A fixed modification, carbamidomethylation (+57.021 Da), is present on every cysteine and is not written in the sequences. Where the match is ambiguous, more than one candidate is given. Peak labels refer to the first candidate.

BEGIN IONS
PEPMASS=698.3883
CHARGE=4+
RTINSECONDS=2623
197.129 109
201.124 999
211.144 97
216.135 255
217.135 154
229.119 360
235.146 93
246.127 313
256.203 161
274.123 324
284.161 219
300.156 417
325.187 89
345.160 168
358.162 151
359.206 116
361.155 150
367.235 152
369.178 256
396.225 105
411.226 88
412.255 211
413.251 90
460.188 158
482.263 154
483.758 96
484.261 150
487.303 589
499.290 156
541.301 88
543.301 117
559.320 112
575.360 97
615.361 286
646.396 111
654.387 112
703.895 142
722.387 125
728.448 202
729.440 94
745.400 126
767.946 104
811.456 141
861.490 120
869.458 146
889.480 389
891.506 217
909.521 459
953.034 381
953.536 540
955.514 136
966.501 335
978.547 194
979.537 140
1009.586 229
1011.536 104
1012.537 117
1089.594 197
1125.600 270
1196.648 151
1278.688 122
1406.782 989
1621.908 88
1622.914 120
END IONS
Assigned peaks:
197.129	int(PV)
201.124	b2
211.144	int(PL)
216.135	int(SK)
235.146	y4-H2O^2
246.127	int(LC-CO)
274.123	int(LC)
284.161	int(SPV)
300.156	int(LDA)
345.160	int(ALC)
361.155	int(CIS)
411.226	b4-H2O
412.255	int(PVSK)
460.188	int(DALC)
482.263	b5-H2O
487.303	y4
541.301	y14^3
615.361	y5
703.895	y12^2
728.448	y6
767.946	y13^2
811.456	y14^2
891.506	y7
909.521	y16^2
953.034	y17^2
953.536	y17^2 13C
978.547	y8
1009.586	y18^2
1089.594	y19^2
1125.600	y9
1196.648	y10
1406.782	y12
1621.908	y14
1622.914	y14 13C
Candidate: SLLDALCISPVSKPLAFSYLQPSRK
Estimated probability: 99%
Mods: only the fixed ones; Chemical formula: C127H208N32O36S; Calculated monoisotopic mass: 2789.5150 Da; Cleavages seen: 15 of 24; Order not shown by the fragments: S1-L2, L3-L6, P10-V11, P14-L15, P22-K25
Probable second peptide in the scan: DIEIKPSVELPFNTFNVK/3 at m/z 697.38, with b2 229.119, b3 358.162, y6 722.387, y7 869.458, y8 966.501, b9 1011.536

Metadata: Source species: Sus scrofa domesticus. Conditions of this sample: material: decellularized heart extracellular matrix hydrogel. The proteins underwent trypsin digestion. MS/MS on Q Exactive HF, fragmentation by HCD.